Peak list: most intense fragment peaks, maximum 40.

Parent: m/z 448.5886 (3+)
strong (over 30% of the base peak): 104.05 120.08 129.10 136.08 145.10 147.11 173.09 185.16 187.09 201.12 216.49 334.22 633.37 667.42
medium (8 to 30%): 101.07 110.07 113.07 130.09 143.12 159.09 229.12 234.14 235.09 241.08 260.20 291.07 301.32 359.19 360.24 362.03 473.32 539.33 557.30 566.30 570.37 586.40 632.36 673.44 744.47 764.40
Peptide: LVEEEASILGRK (0.99)
PTMs: none; Calculated mass: 1342.7456 Da; Mass error: -1.2 ppm; Explained intensity: 25%; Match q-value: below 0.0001; Source protein: Microtubule cross-linking factor 1 (Mtcl1, Q3UHU5)
What each peak is: 147.11 = y1, 360.24 = y3, 473.32 = y4, 586.40 = y5, 673.44 = y6, 744.47 = y7, 566.30 = y10^2+, 129.10 = y1-H2O, 130.09 = y1-NH3, 557.30 = y10-H2O^2+, 185.16 = a2

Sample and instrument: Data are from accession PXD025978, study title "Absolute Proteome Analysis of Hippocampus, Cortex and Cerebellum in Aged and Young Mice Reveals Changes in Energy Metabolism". Organism(s): Mus musculus. Conditions of this sample: strain: C57BL/10J; extract: SDS lysate, MED FASP LysC and trypsin digest. Proteolysis was carried out with trypsin. Peptides were fragmented with HCD and the spectra were recorded on Q Exactive HF.